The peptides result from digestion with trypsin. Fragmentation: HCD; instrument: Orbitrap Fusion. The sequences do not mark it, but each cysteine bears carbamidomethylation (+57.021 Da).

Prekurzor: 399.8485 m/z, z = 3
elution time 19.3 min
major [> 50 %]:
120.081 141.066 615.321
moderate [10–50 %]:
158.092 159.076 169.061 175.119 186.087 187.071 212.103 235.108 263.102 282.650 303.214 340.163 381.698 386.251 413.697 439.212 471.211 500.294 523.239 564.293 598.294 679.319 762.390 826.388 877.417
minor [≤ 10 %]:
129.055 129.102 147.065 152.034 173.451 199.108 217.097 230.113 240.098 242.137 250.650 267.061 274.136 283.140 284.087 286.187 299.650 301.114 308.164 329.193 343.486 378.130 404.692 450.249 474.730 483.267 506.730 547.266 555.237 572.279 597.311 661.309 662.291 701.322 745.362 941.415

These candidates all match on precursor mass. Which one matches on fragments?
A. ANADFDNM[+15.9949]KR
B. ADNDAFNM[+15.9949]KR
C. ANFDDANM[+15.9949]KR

The answer is ANADFDNM[+15.9949]KR, option A.

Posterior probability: 99%
Peaks accounted for:
  175.12 y1 +R
  303.21 y2 +K
  450.25 y3 +M[+15.9949]
  564.29 y4 +N
  282.65 y4 2+
  679.32 y5 +D
  340.16 y5 2+
  826.39 y6 +F
  413.70 y6 2+
  941.42 y7 +D
  471.21 y7 2+
  506.73 y8 2+ +A
  186.09 b2 +AN
  286.19 y2-NH3
  386.25 y3-CH4SO
  500.29 y4-CH4SO
  547.27 y4-NH3
  250.65 y4-CH4SO 2+
  274.14 y4-NH3 2+
  615.32 y5-CH4SO
  661.31 y5-H2O
  662.29 y5-NH3
  308.16 y5-CH4SO 2+
  762.39 y6-CH4SO
  381.70 y6-CH4SO 2+
  404.69 y6-H2O 2+
  877.42 y7-CH4SO
  439.21 y7-CH4SO 2+
  474.73 y8-CH4SO 2+
  555.24 y9-NH3 2+
  169.06 b2-NH3
  240.10 b3-NH3
  158.09 a2
  159.08 int(AD-CO)
  187.07 int(AD)
  235.11 int(DF-CO)
  263.10 int(DF)
  301.11 int(NAD)
  378.13 int(DFD)
  120.08 Imm-F